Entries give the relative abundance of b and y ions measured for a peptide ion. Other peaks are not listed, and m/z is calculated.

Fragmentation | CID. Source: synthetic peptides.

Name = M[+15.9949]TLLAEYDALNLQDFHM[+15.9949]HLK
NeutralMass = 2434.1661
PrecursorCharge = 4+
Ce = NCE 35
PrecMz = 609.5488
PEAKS
1. [199.132,3%] = y3 2+
2. [249.090,8%] = b2
3. [260.197,3%] = y2
4. [276.811,4%] = y6 3+
5. [315.153,1%] = y7 3+
6. [341.179,2%] = y5 2+
7. [357.840,3%] = y8 3+
8. [362.174,6%] = b3
9. [397.256,4%] = y3
10. [414.713,7%] = y6 2+
11. [433.549,5%] = y10 3+
12. [471.243,14%] = y11 3+
13. [472.226,8%] = y7 2+
14. [475.258,15%] = b4
15. [494.922,22%] = y12 3+
16. [533.265,18%] = y13 3+
17. [536.256,29%] = y8 2+
18. [544.291,11%] = y4
19. [546.296,25%] = b5
20. [587.619,52%] = y14 3+
21. [592.798,56%] = y9 2+
22. [649.819,69%] = y10 2+
23. [654.312,6%] = y16 3+
24. [675.338,52%] = b6
25. [681.350,4%] = y5
26. [706.361,100%] = y11 2+
27. [725.999,9%] = b18 3+
28. [729.702,8%] = y18 3+
29. [741.880,67%] = y12 2+
30. [763.384,7%] = y19 3+
31. [763.694,7%] = b19 3+
32. [799.393,99%] = y13 2+
33. [838.401,9%] = b7
34. [880.925,38%] = y14 2+
35. [943.445,2%] = y7
36. [945.446,2%] = y15 2+
37. [946.448,1%] = b16 2+
38. [953.428,14%] = b8
39. [980.965,1%] = y16 2+
40. [1024.466,16%] = b9
41. [1037.507,1%] = y17 2+
42. [1071.504,3%] = y8
43. [1088.495,2%] = b18 2+
44. [1094.049,1%] = y18 2+
45. [1137.550,1%] = b10
46. [1144.573,1%] = y19 2+
47. [1145.038,1%] = b19 2+
48. [1251.593,2%] = b11
//

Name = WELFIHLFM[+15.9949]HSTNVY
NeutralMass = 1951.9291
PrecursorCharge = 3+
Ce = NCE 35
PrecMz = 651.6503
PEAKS
1. [182.081,1%] = y1
2. [281.150,6%] = y2
3. [316.129,15%] = b2
4. [395.193,2%] = y3
5. [413.716,2%] = b6 2+
6. [429.213,5%] = b3
7. [470.258,3%] = b7 2+
8. [496.240,2%] = y4
9. [507.721,2%] = y8 2+
10. [564.263,4%] = y9 2+
11. [576.282,35%] = b4
12. [617.310,3%] = b9 2+
13. [689.335,7%] = y11 2+
14. [689.366,7%] = b5
15. [720.331,4%] = y6
16. [729.355,18%] = b11 2+
17. [762.869,9%] = y12 2+
18. [819.411,100%] = y13 2+
19. [826.425,5%] = b6
20. [867.367,1%] = y7
21. [883.932,17%] = y14 2+
22. [939.509,1%] = b7
23. [1014.435,3%] = y8
24. [1086.577,1%] = b8
25. [1127.519,2%] = y9
26. [1233.613,1%] = b9
27. [1264.578,1%] = y10
28. [1370.671,1%] = b10
//

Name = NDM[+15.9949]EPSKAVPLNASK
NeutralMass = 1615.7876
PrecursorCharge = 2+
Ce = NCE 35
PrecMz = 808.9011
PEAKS
1. [234.145,1%] = y2
2. [305.182,5%] = y3
3. [377.113,9%] = b3
4. [400.237,1%] = y8 2+
5. [419.225,4%] = y4
6. [445.190,1%] = b8 2+
7. [464.285,1%] = y9 2+
8. [494.724,1%] = b9 2+
9. [506.155,8%] = b4
10. [507.801,1%] = y10 2+
11. [532.309,2%] = y5
12. [556.327,6%] = y11 2+
13. [603.208,1%] = b5
14. [620.848,2%] = y12 2+
15. [629.362,100%] = y6
16. [690.240,2%] = b6
17. [692.332,2%] = b13 2+
18. [694.366,32%] = y13 2+
19. [728.430,13%] = y7
20. [751.880,5%] = y14 2+
21. [799.467,60%] = y8
22. [818.335,1%] = b7
23. [889.372,5%] = b8
24. [927.562,5%] = y9
25. [988.440,61%] = b9
26. [1014.594,3%] = y10
27. [1085.493,1%] = b10
28. [1111.647,40%] = y11
29. [1198.577,4%] = b11
30. [1240.690,6%] = y12
31. [1312.620,2%] = b12
32. [1383.657,3%] = b13
33. [1470.689,1%] = b14
//

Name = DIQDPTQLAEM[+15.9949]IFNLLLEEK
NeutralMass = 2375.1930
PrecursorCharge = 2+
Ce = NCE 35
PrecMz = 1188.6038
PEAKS
1. [357.177,5%] = b3
2. [405.198,14%] = y3
3. [472.204,8%] = b4
4. [518.282,42%] = y4
5. [569.257,8%] = b5
6. [631.366,28%] = y5
7. [633.344,5%] = y10 2+
8. [670.304,9%] = b6
9. [697.865,7%] = y11 2+
10. [733.384,5%] = y12 2+
11. [744.450,20%] = y6
12. [789.926,4%] = y13 2+
13. [798.363,15%] = b7
14. [853.955,3%] = y14 2+
15. [858.493,38%] = y7
16. [904.479,10%] = y15 2+
17. [911.447,44%] = b8
18. [953.006,93%] = y16 2+
19. [982.484,16%] = b9
20. [1005.562,100%] = y8
21. [1010.519,35%] = y17 2+
22. [1074.548,49%] = y18 2+
23. [1111.527,35%] = b10
24. [1118.646,21%] = y9
25. [1258.562,17%] = b11
26. [1265.681,13%] = y10
27. [1371.646,30%] = b12
28. [1394.724,48%] = y11
29. [1465.761,63%] = y12
30. [1518.714,24%] = b13
31. [1578.845,30%] = y13
32. [1632.757,14%] = b14
33. [1706.903,4%] = y14
34. [1745.841,26%] = b15
35. [1807.951,6%] = y15
36. [1858.926,21%] = b16
37. [1905.004,15%] = y16
38. [1972.010,17%] = b17
//

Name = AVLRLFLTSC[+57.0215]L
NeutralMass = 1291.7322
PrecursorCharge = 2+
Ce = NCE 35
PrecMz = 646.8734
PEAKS
1. [277.195,9%] = b5 2+
2. [284.197,4%] = b3
3. [292.133,25%] = y2
4. [379.165,20%] = y3
5. [407.271,3%] = b7 2+
6. [440.298,19%] = b4
7. [480.212,55%] = y4
8. [501.311,7%] = b9 2+
9. [505.279,10%] = y8 2+
10. [553.382,23%] = b5
11. [561.821,44%] = y9 2+
12. [581.326,49%] = b10 2+
13. [593.296,70%] = y5
14. [611.355,18%] = y10 2+
15. [700.450,82%] = b6
16. [740.365,17%] = y6
17. [813.535,100%] = b7
18. [853.449,17%] = y7
19. [914.582,45%] = b8
20. [1001.614,26%] = b9
21. [1009.550,13%] = y8
22. [1122.634,11%] = y9
23. [1161.645,4%] = b10
//

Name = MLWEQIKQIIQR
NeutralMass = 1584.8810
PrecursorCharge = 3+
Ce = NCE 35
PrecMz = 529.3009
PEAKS
1. [175.119,1%] = y1
2. [208.634,1%] = y3 2+
3. [245.132,7%] = b2
4. [265.176,1%] = y4 2+
5. [303.178,1%] = y2
6. [329.206,1%] = y5 2+
7. [393.253,2%] = y6 2+
8. [416.262,7%] = y3
9. [431.211,1%] = b3
10. [449.795,1%] = y7 2+
11. [465.249,1%] = b7 2+
12. [513.825,5%] = y8 2+
13. [529.279,1%] = b8 2+
14. [529.346,1%] = y4
15. [560.254,1%] = b4
16. [578.346,5%] = y9 2+
17. [585.821,2%] = b9 2+
18. [642.363,1%] = b10 2+
19. [657.404,3%] = y5
20. [671.385,100%] = y10 2+
21. [688.312,1%] = b5
22. [706.392,1%] = b11 2+
23. [727.928,23%] = y11 2+
24. [785.499,1%] = y6
25. [801.396,3%] = b6
26. [898.583,1%] = y7
27. [929.491,1%] = b7
28. [1026.642,1%] = y8
29. [1057.550,1%] = b8
30. [1155.684,1%] = y9
31. [1170.634,1%] = b9
32. [1283.718,1%] = b10
//

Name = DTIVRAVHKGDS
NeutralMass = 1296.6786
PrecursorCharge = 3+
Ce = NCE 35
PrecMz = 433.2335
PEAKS
1. [217.082,6%] = b2
2. [221.077,1%] = y2
3. [272.130,2%] = y5 2+
4. [278.098,1%] = y3
5. [293.171,1%] = b5 2+
6. [321.664,1%] = y6 2+
7. [328.690,1%] = b6 2+
8. [330.166,1%] = b3
9. [357.182,1%] = y7 2+
10. [378.224,1%] = b7 2+
11. [406.193,3%] = y4
12. [435.233,1%] = y8 2+
13. [446.754,1%] = b8 2+
14. [484.767,44%] = y9 2+
15. [510.801,1%] = b9 2+
16. [539.312,1%] = b10 2+
17. [541.309,100%] = y10 2+
18. [543.252,11%] = y5
19. [585.336,1%] = b5
20. [591.833,2%] = y11 2+
21. [596.825,6%] = b11 2+
22. [642.321,1%] = y6
23. [656.373,2%] = b6
24. [713.358,1%] = y7
25. [755.441,1%] = b7
26. [869.459,1%] = y8
27. [892.500,1%] = b8
//

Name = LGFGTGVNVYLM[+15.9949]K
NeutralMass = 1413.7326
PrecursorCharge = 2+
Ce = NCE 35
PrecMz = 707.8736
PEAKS
1. [294.148,15%] = y2
2. [318.181,6%] = b3
3. [375.203,5%] = b4
4. [392.207,1%] = y6 2+
5. [407.232,24%] = y3
6. [470.252,1%] = y8 2+
7. [476.250,8%] = b5
8. [520.776,3%] = y9 2+
9. [533.272,3%] = b6
10. [549.287,8%] = y10 2+
11. [570.296,99%] = y4
12. [622.821,50%] = y11 2+
13. [632.340,11%] = b7
14. [651.332,21%] = y12 2+
15. [669.364,18%] = y5
16. [746.383,5%] = b8
17. [783.407,91%] = y6
18. [845.452,29%] = b9
19. [882.475,26%] = y7
20. [939.497,100%] = y8
21. [1008.515,12%] = b10
22. [1040.544,33%] = y9
23. [1097.566,52%] = y10
24. [1121.599,11%] = b11
25. [1244.634,3%] = y11
26. [1268.634,11%] = b12
27. [1301.656,2%] = y12
//

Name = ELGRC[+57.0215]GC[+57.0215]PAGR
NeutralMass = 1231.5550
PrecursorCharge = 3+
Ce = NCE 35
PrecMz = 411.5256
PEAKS
1. [116.574,1%] = y2 2+
2. [152.092,1%] = y3 2+
3. [175.119,1%] = y1
4. [200.619,19%] = y4 2+
5. [228.632,1%] = b4 2+
6. [232.140,2%] = y2
7. [243.134,1%] = b2
8. [280.634,2%] = y5 2+
9. [300.155,2%] = b3
10. [303.178,4%] = y3
11. [308.647,1%] = b5 2+
12. [309.145,1%] = y6 2+
13. [337.158,20%] = b6 2+
14. [389.160,5%] = y7 2+
15. [400.230,100%] = y4
16. [417.173,4%] = b7 2+
17. [456.257,1%] = b4
18. [465.700,1%] = b8 2+
19. [467.211,1%] = y8 2+
20. [495.721,9%] = y9 2+
21. [501.218,1%] = b9 2+
22. [552.263,1%] = y10 2+
23. [560.261,5%] = y5
24. [616.287,1%] = b5
25. [617.282,1%] = y6
26. [673.309,1%] = b6
27. [777.313,1%] = y7
28. [833.339,1%] = b7
29. [930.392,1%] = b8
30. [990.436,1%] = y9
//

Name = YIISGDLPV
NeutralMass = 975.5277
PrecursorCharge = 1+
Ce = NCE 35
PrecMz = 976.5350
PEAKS
1. [277.155,1%] = b2
2. [328.223,1%] = y3
3. [390.239,5%] = b3
4. [443.250,1%] = y4
5. [477.271,1%] = b4
6. [500.271,3%] = y5
7. [534.292,1%] = b5
8. [587.304,6%] = y6
9. [649.319,44%] = b6
10. [700.388,4%] = y7
11. [762.403,100%] = b7
12. [813.472,1%] = y8
13. [859.456,3%] = b8
//